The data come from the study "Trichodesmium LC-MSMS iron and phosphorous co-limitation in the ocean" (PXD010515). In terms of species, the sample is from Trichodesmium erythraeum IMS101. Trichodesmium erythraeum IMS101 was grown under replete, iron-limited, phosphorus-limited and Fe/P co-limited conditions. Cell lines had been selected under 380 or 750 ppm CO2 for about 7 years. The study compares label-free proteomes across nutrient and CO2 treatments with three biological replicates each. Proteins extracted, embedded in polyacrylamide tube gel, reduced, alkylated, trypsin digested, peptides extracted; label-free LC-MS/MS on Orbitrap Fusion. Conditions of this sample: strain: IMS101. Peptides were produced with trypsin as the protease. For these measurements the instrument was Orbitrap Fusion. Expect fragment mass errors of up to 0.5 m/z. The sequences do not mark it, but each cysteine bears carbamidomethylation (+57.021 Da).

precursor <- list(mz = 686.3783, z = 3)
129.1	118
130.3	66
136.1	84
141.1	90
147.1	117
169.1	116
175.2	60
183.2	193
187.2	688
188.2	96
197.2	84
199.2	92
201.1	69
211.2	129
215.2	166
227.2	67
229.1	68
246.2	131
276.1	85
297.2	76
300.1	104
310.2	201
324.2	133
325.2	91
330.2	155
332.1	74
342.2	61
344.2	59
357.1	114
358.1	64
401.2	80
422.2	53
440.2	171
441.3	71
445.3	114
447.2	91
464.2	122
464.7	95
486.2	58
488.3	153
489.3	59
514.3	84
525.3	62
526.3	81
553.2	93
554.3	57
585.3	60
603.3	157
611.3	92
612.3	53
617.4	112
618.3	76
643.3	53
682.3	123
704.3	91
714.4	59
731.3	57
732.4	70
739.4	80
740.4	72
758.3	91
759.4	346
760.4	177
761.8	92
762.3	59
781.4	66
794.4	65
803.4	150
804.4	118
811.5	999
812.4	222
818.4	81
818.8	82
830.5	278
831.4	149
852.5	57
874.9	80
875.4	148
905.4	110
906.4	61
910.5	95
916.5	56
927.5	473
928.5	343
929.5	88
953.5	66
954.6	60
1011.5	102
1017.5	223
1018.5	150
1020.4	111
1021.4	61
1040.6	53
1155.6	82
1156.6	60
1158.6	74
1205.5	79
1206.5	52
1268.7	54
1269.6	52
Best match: TIDALM(ox)KLDLPAGVDIEVK
ID confidence: secure
Elemental formula: C91H157N21O30S; Theoretical neutral mass: 2056.1126 Da; Matched intensity: 40%; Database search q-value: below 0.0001; Observed mass: 2056.113 Da; Residues the ladder does not order: T1-I2, M6-K7, G13-V14, I16-E17
Assigned peaks: y1-H2O at 129.1 | y1 at 147.1 | a2 at 187.2 | b2-H2O at 197.2 | b2 at 215.2 | y2 at 246.2 | b3 at 330.2 | b4 at 401.2 | y9++ at 464.2 | y4 at 488.3 | y4 isotope at 489.3 | b5 at 514.3 | y15+++ at 553.2 | y5-H2O at 585.3 | y5 at 603.3 | b6-H2O at 643.3 | y7 at 759.4 | y7 isotope at 760.4 | y8 at 830.5 | y8 isotope at 831.4 | y9-NH3 at 910.5 | y9 at 927.5 | y9 isotope at 928.5 | b9 at 1017.5 | b9 isotope at 1018.5 | y10 at 1040.6 | y11 at 1155.6 | y11 isotope at 1156.6 | y12 at 1268.7 | y12 isotope at 1269.6